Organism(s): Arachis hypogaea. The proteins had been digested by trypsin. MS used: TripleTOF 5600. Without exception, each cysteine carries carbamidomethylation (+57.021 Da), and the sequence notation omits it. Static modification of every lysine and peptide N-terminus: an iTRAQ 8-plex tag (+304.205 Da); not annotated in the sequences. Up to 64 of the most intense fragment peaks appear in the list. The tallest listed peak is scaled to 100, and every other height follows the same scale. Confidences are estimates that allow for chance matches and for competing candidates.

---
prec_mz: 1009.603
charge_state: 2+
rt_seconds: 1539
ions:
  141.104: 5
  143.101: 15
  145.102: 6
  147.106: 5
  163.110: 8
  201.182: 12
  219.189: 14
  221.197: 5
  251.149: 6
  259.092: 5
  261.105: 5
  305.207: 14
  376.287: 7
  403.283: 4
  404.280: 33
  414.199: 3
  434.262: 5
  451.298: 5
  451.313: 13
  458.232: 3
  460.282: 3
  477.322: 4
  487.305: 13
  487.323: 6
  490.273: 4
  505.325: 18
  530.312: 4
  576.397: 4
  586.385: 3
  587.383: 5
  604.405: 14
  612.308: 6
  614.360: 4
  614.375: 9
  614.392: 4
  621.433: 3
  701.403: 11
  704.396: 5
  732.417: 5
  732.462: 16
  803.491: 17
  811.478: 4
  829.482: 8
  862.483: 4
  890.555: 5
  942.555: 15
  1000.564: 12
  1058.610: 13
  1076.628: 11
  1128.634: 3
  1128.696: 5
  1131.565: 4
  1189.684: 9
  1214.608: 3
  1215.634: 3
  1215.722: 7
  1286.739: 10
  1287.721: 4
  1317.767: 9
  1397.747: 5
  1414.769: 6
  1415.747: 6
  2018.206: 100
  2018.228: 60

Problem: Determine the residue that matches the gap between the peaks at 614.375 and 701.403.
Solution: Delta = 87.028; match: serine (S) (residue mass 87.032).

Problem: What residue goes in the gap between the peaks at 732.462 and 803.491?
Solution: The step is 71.029; alanine (A) has residue mass 71.037 and matches it.

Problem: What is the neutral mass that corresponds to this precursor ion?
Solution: That works out to 2017.191 Da: (m/z − 1.00728) × 2.

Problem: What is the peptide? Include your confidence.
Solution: VTVQASSVIQSYK
Match probability: 99%

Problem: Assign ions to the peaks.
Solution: 404.28 [b1+]; 505.33 [b2+]; 803.49 [b5+]; 732.46 [b4+]; 942.56 [y5+]; 604.41 [b3+]; 1058.61 [b8-H2O+]; 451.31 [y1+]; 1076.63 [b8+]; 701.40 [y3+]; 1286.74 [y9+]; 1317.77 [b10+]; 614.38 [y2+]; 829.48 [y4+]; 376.29 [a1+]; 1414.77 [y10+]; 487.32 [b2-H2O+]; 1397.75 [y10-NH3+]; 576.40 [a3+]; 586.39 [b3-H2O+]; 1128.63 [y7+]